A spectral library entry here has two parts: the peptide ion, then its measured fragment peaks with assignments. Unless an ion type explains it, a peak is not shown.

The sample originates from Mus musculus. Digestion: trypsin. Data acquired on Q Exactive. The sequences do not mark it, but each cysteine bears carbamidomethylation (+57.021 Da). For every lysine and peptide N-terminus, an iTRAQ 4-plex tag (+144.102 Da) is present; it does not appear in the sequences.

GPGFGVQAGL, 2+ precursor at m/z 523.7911
101.071 | 11 immonium Q / 120.081 | 7 immonium F
129.066 | 5 internal AG / 132.102 | 19 y1
145.108 | 8 cleaved tag / 155.081 | 3 internal PG
172.108 | 3 internal QA-CO / 189.123 | 28 y2
200.103 | 4 internal QA / 202.129 | 3 b1
228.134 | 3 internal VQ / 260.160 | 5 y3
356.205 | 9 b3 / 370.208 | 4 y4-H2O
475.279 | 12 a4 / 503.273 | 17 b4
560.295 | 100 b5 / 586.298 | 3 internal PGFGVQ
631.369 | 20 a6 / 659.364 | 48 b6
759.427 | 5 a7 / 787.422 | 28 b7
858.460 | 4 b8 / 915.480 | 4 b9
Reliability: 99%

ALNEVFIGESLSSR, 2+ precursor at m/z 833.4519
120.081 | 41 immonium F / 145.108 | 77 cleaved tag
158.092 | 19 y1-NH3 / 173.128 | 13 internal SL-CO
175.119 | 77 y1 / 183.112 | 9 internal SL-H2O
188.150 | 37 a1 / 201.123 | 18 internal SL
216.145 | 75 b1 / 228.133 | 13 internal LN
244.092 | 17 internal NE / 245.124 | 9 y2-NH3
262.150 | 10 y2 / 301.235 | 14 a2
329.230 | 38 b2 / 332.155 | 13 y3-NH3
343.160 | 18 internal NEV / 349.182 | 13 y3
415.276 | 14 a3 / 443.273 | 72 b3
544.322 | 27 a4 / 549.299 | 48 y5
572.316 | 100 b4 / 671.385 | 49 b5
718.338 | 9 y7-NH3 / 735.363 | 55 y7
818.452 | 21 b6 / 848.448 | 37 y8
995.515 | 73 y9 / 1094.581 | 47 y10
1204.628 | 9 b10 / 1205.608 | 12 y11-H2O
1223.628 | 24 y11 / 1320.653 | 14 y12-NH3
1337.673 | 40 y12 / 1450.755 | 26 y13
Reliability: 99%

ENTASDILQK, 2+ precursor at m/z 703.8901
145.108 | 46 cleaved tag / 246.157 | 36 a1
274.152 | 56 b1 / 274.186 | 7 y1-NH3
291.215 | 100 y1 / 316.149 | 5 internal SDI
360.199 | 5 a2 / 387.189 | 6 internal ASDI
388.195 | 25 b2 / 401.263 | 21 y2-H2O
402.246 | 54 y2-NH3 / 419.273 | 41 y2
461.248 | 13 a3 / 471.232 | 35 b3-H2O
489.242 | 16 b3 / 532.357 | 54 y3
542.270 | 9 b4-H2O / 560.280 | 21 b4
629.302 | 6 b5-H2O / 645.442 | 38 y4
647.314 | 7 b5 / 694.885 | 9 p-H2O^2+
744.327 | 15 b6-H2O / 745.313 | 10 b6-NH3
760.469 | 13 y5 / 762.339 | 91 b6
847.503 | 25 y6 / 875.424 | 24 b7
918.538 | 18 y7 / 988.501 | 7 b8
1019.584 | 9 y8 / 1133.628 | 15 y9
Reliability: 99%

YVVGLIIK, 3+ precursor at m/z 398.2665
136.076 | 57 immonium Y / 145.108 | 22 cleaved tag
280.177 | 5 a1 / 291.214 | 100 y1
308.172 | 40 b1 / 379.246 | 7 a2
404.298 | 75 y2 / 407.241 | 29 b2
478.317 | 5 a3 / 506.310 | 12 b3
517.382 | 8 y3 / 563.331 | 39 b4
676.416 | 4 b5
Reliability: 99%